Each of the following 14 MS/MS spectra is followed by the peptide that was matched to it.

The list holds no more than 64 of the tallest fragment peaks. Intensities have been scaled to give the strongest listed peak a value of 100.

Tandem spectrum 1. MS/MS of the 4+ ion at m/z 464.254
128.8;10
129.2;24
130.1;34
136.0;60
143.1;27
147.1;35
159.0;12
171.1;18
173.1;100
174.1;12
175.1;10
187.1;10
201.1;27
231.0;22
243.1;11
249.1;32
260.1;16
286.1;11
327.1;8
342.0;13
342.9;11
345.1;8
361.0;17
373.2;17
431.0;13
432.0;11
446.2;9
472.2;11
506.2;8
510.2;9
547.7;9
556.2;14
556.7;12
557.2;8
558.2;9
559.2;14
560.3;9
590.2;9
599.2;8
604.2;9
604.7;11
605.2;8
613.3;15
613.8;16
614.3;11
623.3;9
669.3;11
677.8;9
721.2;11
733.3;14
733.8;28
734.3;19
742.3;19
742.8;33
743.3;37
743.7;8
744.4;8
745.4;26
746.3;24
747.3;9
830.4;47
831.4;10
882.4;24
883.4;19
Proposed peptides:
* VASIEETNKHSVADLLK (99%)
Mods: none | Calculated monoisotopic mass: 1852.9894 Da | Bond coverage: 12 of 16
Assigned peaks:
147.1: y1
742.8: y13++
143.1: a2
745.4: y7
882.4: y8
171.1: b2
373.2: y3
260.1: y2
613.8: y11++
559.2: y5
243.1: y2-NH3
472.2: a5
677.8: y12++
599.2: b11++
506.2: y9++

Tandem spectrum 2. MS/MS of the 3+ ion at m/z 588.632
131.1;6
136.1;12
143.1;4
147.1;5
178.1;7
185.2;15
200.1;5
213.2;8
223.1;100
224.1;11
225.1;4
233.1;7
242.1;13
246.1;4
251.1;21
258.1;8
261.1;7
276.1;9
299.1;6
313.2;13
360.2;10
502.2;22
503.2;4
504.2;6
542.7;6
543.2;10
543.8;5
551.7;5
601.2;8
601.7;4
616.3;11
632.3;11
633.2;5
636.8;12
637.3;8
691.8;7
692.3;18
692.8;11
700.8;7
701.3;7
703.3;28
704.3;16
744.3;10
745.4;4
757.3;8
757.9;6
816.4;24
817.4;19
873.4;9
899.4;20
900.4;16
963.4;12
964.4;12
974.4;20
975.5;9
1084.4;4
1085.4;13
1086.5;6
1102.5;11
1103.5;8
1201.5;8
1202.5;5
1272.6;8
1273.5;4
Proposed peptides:
* SYLQAVQTEKNPEEK (99%)
Mods: none | Calculated monoisotopic mass: 1762.8737 Da | Bond coverage: 12 of 14
Assigned peaks:
223.1: a2
502.2: y4
251.1: b2
974.4: y8
136.1: imm(Y)
636.8: y11++
632.3: b11++
1102.5: y9
616.3: y5
744.3: y6
975.5: y8 isotope
276.1: y2
873.4: y7
1103.5: y9 isotope
757.3: y13++
1272.6: y11
258.1: y2-H2O
601.2: y10++
1201.5: y10
700.8: y12++
233.1: b2-H2O
691.8: y12-H2O++
542.7: y9-H2O++
147.1: y1
1202.5: y10 isotope
551.7: y9++
745.4: y6 isotope
503.2: y4 isotope
1273.5: y11 isotope

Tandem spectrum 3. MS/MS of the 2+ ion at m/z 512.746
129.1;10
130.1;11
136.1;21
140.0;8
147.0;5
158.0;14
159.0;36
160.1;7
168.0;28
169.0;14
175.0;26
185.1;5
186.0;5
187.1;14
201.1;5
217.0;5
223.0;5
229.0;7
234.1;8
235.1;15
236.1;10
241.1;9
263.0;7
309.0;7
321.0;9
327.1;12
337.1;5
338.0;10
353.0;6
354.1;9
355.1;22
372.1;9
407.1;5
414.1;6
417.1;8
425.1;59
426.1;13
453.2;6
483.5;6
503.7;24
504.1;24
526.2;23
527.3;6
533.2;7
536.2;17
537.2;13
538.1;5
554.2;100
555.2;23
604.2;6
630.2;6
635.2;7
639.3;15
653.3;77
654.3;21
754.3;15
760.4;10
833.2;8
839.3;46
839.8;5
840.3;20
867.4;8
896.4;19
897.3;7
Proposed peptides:
* QGWVESYR (99%)
Mods: none | Calculated monoisotopic mass: 1023.4774 Da | Bond coverage: 7 of 7
Assigned peaks:
554.2: y4
653.3: y5
425.1: y3
839.3: y6
159.0: imm(W)
168.0: b2-H2O
175.0: y1
503.7: parent-H2O++
555.2: y4 isotope
355.1: b3-NH3
654.3: y5 isotope
136.1: imm(Y)
896.4: y7
536.2: y4-H2O
158.0: a2 or y1-NH3
426.1: y3 isotope
327.1: y5++
338.0: y2
372.1: b3
354.1: b3-H2O
833.2: b7-NH3
897.3: y7 isotope
635.2: y5-H2O
453.2: b4-H2O
407.1: y3-H2O
186.0: b2

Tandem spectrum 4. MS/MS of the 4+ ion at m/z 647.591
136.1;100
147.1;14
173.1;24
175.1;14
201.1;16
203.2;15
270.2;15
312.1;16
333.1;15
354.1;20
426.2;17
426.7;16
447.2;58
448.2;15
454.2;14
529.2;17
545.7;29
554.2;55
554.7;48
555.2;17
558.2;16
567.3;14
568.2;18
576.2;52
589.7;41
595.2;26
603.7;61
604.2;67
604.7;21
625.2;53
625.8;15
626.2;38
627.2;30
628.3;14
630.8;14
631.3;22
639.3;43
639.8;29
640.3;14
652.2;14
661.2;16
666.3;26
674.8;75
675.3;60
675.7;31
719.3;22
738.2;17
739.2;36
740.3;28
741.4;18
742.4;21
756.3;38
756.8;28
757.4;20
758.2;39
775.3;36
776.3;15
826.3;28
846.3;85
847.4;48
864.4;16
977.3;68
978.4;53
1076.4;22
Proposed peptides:
* RLKPQQIENVAAYVMAQAEGGWK (99%)
Mods: none | Calculated monoisotopic mass: 2586.3377 Da | Bond coverage: 15 of 22
Assigned peaks:
136.1: imm(Y)
846.3: y8
674.8: b12++
977.3: y9
603.7: b10++
447.2: y4
554.2: b9++
978.4: y9 isotope
576.2: y5
847.4: y8 isotope
639.3: b11++
756.3: b13++
775.3: y7
1076.4: y10
864.4: b7
312.1: b5++
558.2: y5-H2O
448.2: y4 isotope
270.2: b2
333.1: y2
776.3: y7 isotope
147.1: y1

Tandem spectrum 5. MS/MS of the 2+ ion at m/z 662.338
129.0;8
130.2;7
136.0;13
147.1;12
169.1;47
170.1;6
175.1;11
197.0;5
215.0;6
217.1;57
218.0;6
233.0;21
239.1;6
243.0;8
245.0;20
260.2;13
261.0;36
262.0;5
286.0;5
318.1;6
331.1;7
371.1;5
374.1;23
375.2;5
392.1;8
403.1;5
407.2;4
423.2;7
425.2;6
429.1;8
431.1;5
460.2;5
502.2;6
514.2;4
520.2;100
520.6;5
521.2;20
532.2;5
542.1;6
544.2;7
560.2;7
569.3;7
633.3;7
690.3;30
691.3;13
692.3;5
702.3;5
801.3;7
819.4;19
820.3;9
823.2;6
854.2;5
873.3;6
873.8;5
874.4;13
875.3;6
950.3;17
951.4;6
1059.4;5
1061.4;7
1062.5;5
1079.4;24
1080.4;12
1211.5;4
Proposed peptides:
* IMEMEGLPYLK (99%)
Mods: none | Calculated monoisotopic mass: 1322.6614 Da | Bond coverage: 9 of 10
Assigned peaks:
520.2: y4
217.1: a2
690.3: y6
1079.4: y9
374.1: b3
245.0: b2
819.4: y7
950.3: y8
136.0: imm(Y)
260.2: y2
1080.4: y9 isotope
147.1: y1
820.3: y7 isotope
243.0: y2-NH3
129.0: y1-H2O
1061.4: y9-H2O
633.3: y5
801.3: y7-H2O
423.2: y3
873.3: a8
951.4: y8 isotope
502.2: y4-H2O
375.2: b3 isotope

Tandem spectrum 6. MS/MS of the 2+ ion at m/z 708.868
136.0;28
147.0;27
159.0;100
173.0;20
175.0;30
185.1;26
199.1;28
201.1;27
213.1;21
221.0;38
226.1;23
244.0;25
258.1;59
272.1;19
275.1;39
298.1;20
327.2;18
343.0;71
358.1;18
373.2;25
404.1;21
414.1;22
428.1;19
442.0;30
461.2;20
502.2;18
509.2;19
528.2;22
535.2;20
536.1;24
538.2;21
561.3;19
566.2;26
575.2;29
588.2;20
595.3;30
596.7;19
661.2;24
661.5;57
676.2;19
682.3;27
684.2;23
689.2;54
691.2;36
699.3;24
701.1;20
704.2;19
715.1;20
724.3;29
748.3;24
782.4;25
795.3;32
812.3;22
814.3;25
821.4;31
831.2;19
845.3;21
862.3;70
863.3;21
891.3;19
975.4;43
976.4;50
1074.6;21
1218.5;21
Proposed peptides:
* VGWVINSEAWQK (99%)
Mods: none | Calculated monoisotopic mass: 1415.7197 Da | Bond coverage: 8 of 11
Assigned peaks:
159.0: imm(W)
343.0: b3
862.3: y7
258.1: y2-NH3
975.4: y8
275.1: y2
442.0: b4
147.0: y1
748.3: y6
661.2: y5
414.1: a4
863.3: y7 isotope
845.3: y7-NH3
538.2: y9++ or b5-NH3
1074.6: y9
461.2: y3

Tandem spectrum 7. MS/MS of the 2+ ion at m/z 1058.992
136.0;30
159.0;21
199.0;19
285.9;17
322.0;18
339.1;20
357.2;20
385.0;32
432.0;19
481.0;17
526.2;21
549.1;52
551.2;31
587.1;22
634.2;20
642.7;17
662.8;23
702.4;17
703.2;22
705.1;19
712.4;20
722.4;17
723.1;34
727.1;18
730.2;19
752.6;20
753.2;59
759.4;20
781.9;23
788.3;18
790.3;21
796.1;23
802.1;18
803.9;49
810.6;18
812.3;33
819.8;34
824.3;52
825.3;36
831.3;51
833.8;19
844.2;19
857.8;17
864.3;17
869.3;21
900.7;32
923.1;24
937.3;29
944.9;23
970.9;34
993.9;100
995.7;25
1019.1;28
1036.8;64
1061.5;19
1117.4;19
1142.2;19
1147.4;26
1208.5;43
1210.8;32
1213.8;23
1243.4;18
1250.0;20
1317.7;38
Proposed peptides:
* TGYQGSEWTAVIAGFNC[+57.0215]GAK (90%)
Mods: carbamidomethylation on C17 | Calculated monoisotopic mass: 2115.9684 Da | Bond coverage: 7 of 19
Assigned peaks:
753.2: y7
549.1: y5
824.3: y8
1208.5: y12
723.1: b7
136.0: imm(Y)
937.3: y9
322.0: b3

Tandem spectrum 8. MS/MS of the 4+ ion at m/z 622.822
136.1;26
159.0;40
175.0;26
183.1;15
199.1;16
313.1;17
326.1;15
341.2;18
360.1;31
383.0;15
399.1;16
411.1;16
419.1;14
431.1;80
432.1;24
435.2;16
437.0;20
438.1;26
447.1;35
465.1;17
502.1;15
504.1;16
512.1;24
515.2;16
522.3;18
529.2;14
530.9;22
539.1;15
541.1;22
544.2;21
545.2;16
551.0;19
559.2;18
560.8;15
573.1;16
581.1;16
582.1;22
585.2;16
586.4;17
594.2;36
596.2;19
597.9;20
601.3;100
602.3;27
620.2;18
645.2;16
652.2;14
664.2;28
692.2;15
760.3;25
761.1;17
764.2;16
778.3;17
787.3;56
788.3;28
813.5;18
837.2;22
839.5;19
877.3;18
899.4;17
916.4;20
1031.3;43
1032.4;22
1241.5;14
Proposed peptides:
* LINYC[+57.0215]LVVGGTGPLDEWGIAGQR (99%)
Mods: carbamidomethylation on C5 | Calculated monoisotopic mass: 2487.2580 Da | Bond coverage: 13 of 22
Assigned peaks:
601.3: y6
431.1: y4
787.3: y7
1031.3: y9
159.0: imm(W)
360.1: y3
788.3: y7 isotope
664.2: b5
602.3: y6 isotope
175.0: y1
136.1: imm(Y)
760.3: b6-NH3
432.1: y4 isotope
544.2: y5
916.4: y8
596.2: b11++
341.2: b3
313.1: a3
504.1: b4
199.1: a2
1241.5: y11

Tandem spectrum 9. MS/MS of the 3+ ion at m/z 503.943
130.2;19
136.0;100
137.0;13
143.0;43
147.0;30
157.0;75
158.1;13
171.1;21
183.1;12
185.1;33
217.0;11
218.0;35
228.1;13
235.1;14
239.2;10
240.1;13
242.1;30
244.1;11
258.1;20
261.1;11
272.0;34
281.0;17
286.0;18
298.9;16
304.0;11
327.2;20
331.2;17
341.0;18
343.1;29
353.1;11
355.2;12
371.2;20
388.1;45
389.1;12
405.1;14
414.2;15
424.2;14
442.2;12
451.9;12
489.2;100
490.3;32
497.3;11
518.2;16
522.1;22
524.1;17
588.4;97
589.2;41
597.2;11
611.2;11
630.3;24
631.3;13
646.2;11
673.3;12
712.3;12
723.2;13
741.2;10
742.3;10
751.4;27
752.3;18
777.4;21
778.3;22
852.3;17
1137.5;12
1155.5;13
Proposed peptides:
* ALGISTDTYVTGLAK (99%)
Mods: none | Calculated monoisotopic mass: 1508.8086 Da | Bond coverage: 12 of 14
Assigned peaks:
489.2: y5
136.0: imm(Y)
588.4: y6
157.0: a2
388.1: y4
589.2: y6 isotope
218.0: y2
185.1: b2
490.3: y5 isotope
147.0: y1
242.1: b3
751.4: y7
327.2: a4
371.2: y4-NH3 or b8-H2O++
852.3: y8
331.2: y3
414.2: a5
424.2: b5-H2O
1155.5: y11
442.2: b5
389.1: y4 isotope
673.3: b14-H2O++
355.2: b4
1137.5: y11-H2O

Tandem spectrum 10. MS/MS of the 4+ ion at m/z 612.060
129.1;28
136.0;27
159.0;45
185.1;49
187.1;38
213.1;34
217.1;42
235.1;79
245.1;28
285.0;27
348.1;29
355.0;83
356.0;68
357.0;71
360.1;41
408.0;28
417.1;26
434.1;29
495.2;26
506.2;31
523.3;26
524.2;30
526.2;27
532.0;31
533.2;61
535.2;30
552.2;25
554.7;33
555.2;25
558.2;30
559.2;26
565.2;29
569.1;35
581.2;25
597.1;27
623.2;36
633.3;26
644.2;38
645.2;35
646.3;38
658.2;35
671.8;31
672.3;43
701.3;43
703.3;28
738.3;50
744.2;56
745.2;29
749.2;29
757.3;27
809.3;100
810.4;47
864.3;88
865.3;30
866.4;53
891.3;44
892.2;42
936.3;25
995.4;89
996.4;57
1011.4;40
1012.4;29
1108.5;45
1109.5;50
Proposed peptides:
* DPFWSNIKDPHISVASQQFTK (99%)
Mods: none | Calculated monoisotopic mass: 2444.2125 Da | Bond coverage: 9 of 20
Assigned peaks:
809.3: y7
995.4: y9
996.4: y9 isotope
738.3: y6
185.1: a2
810.4: y7 isotope
1108.5: y10
159.0: imm(W)
672.3: y12++
360.1: b3
623.2: y11++
213.1: b2
554.7: y10++
129.1: y1-H2O
523.3: y4
633.3: b5 or y5-H2O
552.2: b9++

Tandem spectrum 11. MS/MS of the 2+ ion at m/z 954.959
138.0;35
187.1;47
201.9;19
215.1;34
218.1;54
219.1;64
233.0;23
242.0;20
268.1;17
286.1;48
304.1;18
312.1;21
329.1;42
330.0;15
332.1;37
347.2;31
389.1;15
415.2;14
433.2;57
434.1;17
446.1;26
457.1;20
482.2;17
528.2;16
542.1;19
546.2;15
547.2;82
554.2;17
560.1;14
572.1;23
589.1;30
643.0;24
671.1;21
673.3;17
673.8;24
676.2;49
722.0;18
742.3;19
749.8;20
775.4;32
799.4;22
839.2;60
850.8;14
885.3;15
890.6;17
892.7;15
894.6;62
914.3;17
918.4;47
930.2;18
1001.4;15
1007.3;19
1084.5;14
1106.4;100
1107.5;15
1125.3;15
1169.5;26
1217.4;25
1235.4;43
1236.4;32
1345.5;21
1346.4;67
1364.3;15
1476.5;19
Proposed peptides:
* TIAM[+15.9949]IQESEDVETVEAK (99%)
Mods: oxidation on M4 | Calculated monoisotopic mass: 1907.9034 Da | Bond coverage: 12 of 16
Assigned peaks:
1106.4: y10
547.2: y5
433.2: b4
218.1: y2
676.2: y6
286.1: b3
187.1: a2
1235.4: y11
329.1: y3-H2O
215.1: b2
775.4: y7
1236.4: y11 isotope
347.2: y3
446.1: y4
1217.4: y11-H2O
1345.5: b12-NH3 or y12-H2O
1476.5: y13
268.1: b3-H2O
554.2: y10++
890.6: y8 or b8
434.1: b4 isotope
528.2: b5-H2O
1107.5: y10 isotope
546.2: b5
1001.4: b9-H2O or y9-H2O
415.2: b4-H2O

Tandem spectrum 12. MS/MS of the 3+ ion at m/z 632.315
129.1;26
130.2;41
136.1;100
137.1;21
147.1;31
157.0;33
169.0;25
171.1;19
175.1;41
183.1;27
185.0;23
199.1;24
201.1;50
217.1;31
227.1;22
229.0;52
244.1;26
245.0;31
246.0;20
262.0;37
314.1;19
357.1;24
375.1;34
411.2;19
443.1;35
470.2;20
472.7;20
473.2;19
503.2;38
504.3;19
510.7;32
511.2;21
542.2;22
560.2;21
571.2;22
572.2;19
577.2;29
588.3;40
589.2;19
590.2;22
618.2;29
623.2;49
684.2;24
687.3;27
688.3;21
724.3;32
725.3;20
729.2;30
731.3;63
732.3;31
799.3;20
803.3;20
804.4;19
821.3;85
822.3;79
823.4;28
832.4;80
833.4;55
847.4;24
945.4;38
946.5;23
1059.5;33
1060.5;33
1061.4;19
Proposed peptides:
* LDEESDFNLTLDKLDK (99%)
Mods: none | Calculated monoisotopic mass: 1893.9208 Da | Bond coverage: 10 of 15
Assigned peaks:
832.4: y7
731.3: y6
833.4: y7 isotope
229.0: b2
201.1: a2
503.2: y4
945.4: y8
262.0: y2
375.1: y3
1059.5: y9
147.1: y1
732.3: y6 isotope
618.2: y5
244.1: y2-H2O or b4++
357.1: y3-H2O
946.5: y8 isotope
473.2: y8++

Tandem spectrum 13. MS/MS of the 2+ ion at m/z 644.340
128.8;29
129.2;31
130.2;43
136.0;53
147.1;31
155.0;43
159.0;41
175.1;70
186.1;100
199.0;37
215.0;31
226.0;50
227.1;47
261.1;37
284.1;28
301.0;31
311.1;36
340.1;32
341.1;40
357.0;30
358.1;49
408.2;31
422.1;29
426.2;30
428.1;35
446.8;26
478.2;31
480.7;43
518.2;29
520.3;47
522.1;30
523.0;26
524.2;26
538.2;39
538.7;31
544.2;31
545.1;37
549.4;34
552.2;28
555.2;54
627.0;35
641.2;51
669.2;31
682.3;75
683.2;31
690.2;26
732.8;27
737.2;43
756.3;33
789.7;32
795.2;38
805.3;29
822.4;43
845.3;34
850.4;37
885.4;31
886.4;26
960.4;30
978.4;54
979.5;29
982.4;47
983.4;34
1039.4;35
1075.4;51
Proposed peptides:
* TGFPEVIWGPGK (90%)
Mods: none | Calculated monoisotopic mass: 1286.6659 Da | Bond coverage: 7 of 11
Assigned peaks:
186.1: y2-H2O
358.1: y4
982.4: y9
983.4: y9 isotope
756.3: y7
340.1: y4-H2O
885.4: y8
147.1: y1
301.0: y3
544.2: y5
284.1: y3-NH3

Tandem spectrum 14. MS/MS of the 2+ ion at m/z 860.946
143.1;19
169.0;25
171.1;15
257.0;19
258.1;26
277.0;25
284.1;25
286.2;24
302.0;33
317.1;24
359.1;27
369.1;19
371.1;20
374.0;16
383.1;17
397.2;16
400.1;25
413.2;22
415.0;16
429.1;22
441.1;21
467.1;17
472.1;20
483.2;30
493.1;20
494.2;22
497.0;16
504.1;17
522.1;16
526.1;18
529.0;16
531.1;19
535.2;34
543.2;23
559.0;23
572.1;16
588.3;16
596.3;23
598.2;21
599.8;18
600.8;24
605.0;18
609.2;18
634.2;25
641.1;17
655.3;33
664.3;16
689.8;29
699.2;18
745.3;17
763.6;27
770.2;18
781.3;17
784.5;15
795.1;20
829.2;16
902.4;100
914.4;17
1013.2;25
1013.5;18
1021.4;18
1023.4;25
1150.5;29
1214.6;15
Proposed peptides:
* IGDEGVEILMEFLQK (90%)
Mods: none | Calculated monoisotopic mass: 1719.8753 Da | Bond coverage: 8 of 14
Assigned peaks:
535.2: y4
1150.5: y9
258.1: a3 or y2-NH3
286.2: b3
543.2: a6
472.1: b5
371.1: y3-NH3
257.0: y2-H2O
143.1: a2
1021.4: y8
397.2: b4-H2O
664.3: y5
415.0: b4
171.1: b2

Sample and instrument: The specimen is from Trichodesmium erythraeum IMS101. Sample details: strain: IMS101. Proteolysis: trypsin. Recorded on Orbitrap Fusion. Fragments were measured at unit resolution, so match them within 0.5 m/z.